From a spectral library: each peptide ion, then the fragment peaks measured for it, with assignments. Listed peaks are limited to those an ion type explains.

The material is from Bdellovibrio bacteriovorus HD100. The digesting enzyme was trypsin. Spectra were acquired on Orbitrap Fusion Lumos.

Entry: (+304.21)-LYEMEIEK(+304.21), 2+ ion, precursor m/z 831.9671
305.215 40 intact tag
390.304 38 a1
418.299 100 b1
451.320 71 y1
580.364 48 y2
581.364 52 b2
682.414 14 a3
693.446 32 y3
710.403 53 b3
804.480 30 y4-H2O
822.493 22 y4
841.449 29 b4
953.532 33 y5
970.490 96 b5
1082.570 29 y6
1083.579 42 b6
1212.623 42 b7
1245.642 42 y7
Estimated probability: 0.99

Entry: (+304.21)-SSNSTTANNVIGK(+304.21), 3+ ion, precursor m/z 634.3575
186.123 3 internal NV-CO
201.098 2 internal NN-CO
214.118 3 internal NV
229.093 7 internal NN
287.134 4 internal TAN
300.130 4 internal ANN
305.214 5 intact tag
328.161 3 internal NNV
392.244 5 b1
451.319 16 y1
479.277 5 b2
508.340 94 y2
593.320 20 b3
621.424 100 y3
662.342 6 b4-H2O
680.352 18 b4
720.492 9 y4
753.406 3 a5
763.388 14 b5-H2O
781.399 25 b5
834.536 2 y5
854.454 2 a6
864.438 12 b6-H2O
865.427 2 b6-NH3
882.446 17 b6
925.489 2 a7
935.472 4 b7-H2O
948.580 2 y6
953.484 14 b7
1067.527 10 b8
1164.539 2 b9-NH3
1181.569 6 b9
Estimated probability: 0.99

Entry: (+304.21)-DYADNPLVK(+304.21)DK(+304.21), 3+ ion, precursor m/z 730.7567
305.214 45 intact tag
420.240 50 b1
451.319 100 y1
549.364 17 y4^2+
566.345 35 y2
583.305 14 b2
654.342 21 b3
654.427 27 y6^2+
769.367 72 b4
870.477 15 b10^2+
870.979 25 b10^2+ iso1
883.410 83 b5
998.648 32 y3
1192.612 19 b8
1307.849 14 y6
Estimated probability: 0.99

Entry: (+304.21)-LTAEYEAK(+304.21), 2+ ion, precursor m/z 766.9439
302.135 3 internal TAE
305.214 43 intact tag
390.303 41 a1
418.298 100 b1
451.320 70 y1
491.349 5 a2
519.346 48 b2
522.357 72 y2
562.389 8 a3
572.372 6 b3-H2O
590.383 39 b3
633.386 5 y3-H2O
651.399 45 y3
691.432 13 a4
719.425 87 b4
757.937 27 precursor-H2O^2+
814.463 55 y4
854.497 11 a5
882.488 42 b5
925.490 6 y5-H2O
943.504 32 y5
983.534 11 a6
993.522 3 b6-H2O
1011.530 78 b6
1014.542 34 y6
1082.567 45 b7
1097.580 5 y7-H2O
1115.589 61 y7
Estimated probability: 0.99

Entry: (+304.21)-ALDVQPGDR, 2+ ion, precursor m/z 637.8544
175.119 33 y1
270.107 3 internal PGD
273.119 2 y2-NH3
305.214 7 intact tag
330.139 2 y3-NH3
348.256 3 a1
376.251 14 b1
427.193 38 y4-NH3
444.219 29 y4
489.335 8 b2
555.251 1 y5-NH3
572.276 4 y5
604.362 59 b3
628.845 3 precursor-H2O^2+
671.346 100 y6
675.435 3 a4
703.431 20 b4
769.346 3 y7-NH3
786.374 8 y7
803.492 5 a5
814.457 1 b5-NH3
831.489 24 b5
899.456 10 y8
1100.588 11 b8
Estimated probability: 0.99